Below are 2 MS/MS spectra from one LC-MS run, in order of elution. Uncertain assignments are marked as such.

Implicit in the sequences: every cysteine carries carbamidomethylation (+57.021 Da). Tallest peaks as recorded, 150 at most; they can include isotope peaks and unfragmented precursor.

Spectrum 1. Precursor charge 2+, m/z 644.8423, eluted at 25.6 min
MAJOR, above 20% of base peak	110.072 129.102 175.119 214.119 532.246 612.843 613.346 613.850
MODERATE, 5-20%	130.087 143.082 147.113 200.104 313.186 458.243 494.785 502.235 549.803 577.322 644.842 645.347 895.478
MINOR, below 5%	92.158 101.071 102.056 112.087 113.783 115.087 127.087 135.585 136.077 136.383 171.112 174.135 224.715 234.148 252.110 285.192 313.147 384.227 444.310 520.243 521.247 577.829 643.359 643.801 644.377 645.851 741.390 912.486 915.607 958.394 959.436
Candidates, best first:
1. AAAVAM[Oxidation]NAEIRR: leaning, 80%
Observed mass: 1287.670 Da
Matched peaks: y1+ (175.119) | y3+ (444.310) | b2+ (143.082) | b3+ (214.119) | b4+ (313.186) | b5+ (384.227) | y6-NH3+ (741.390) | a2+ (115.087) | a4+ (285.192) | p-CH4SO++ (612.843) | p++ (644.842) | E immonium (102.056) | R-NH3 immonium (112.087) | p-CH4SO++ isotope (613.346) | p-CH4SO++ 2nd isotope (613.850) | p++ isotope (645.347) | p++ 2nd isotope (645.851)

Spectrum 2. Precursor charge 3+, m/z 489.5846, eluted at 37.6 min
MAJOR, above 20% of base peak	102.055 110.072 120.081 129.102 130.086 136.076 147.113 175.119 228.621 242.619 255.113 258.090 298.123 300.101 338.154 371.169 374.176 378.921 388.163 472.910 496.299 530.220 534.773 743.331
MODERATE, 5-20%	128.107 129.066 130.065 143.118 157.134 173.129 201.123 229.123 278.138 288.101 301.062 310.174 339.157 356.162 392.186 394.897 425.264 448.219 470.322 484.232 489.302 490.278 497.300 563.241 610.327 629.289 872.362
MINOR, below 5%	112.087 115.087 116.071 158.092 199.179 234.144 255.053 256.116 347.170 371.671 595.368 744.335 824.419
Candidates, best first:
1. DREEVNEVAHLR: fairly confident, 90%
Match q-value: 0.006
Observed mass: 1465.732 Da
Residues whose order the peaks leave open: D1-E4, H10-L11
Matched peaks: y1+ (175.119) | y3+ (425.264) | y4+ (496.299) | y5+ (595.368) | b4+ (530.220) | b5+ (629.289) | b6+ (743.331) | y1-NH3+ (158.092) | E immonium (102.055) | H immonium (110.072) | R-NH3 immonium (112.087) | y4+ isotope (497.300) | b6+ isotope (744.335)

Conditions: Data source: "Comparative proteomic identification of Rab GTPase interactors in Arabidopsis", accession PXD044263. Organism(s): Arabidopsis thaliana. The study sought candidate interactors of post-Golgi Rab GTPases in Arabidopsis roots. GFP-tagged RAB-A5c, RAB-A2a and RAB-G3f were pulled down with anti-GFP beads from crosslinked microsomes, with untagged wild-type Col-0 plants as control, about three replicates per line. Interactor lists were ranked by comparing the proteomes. Sample details: strain: Col-0; material: roots; treatment: naphthyl acetic acid; dose: 5 µM; time: 3 days after treatment (17 days growth); medium: 0.3x Murashige and Skoog, 1% sucrose, liquid; extract: anti-GFP co-immunoprecipitation of crosslinked microsomes. The enzyme used for digestion was trypsin. The spectra were recorded on Q Exactive.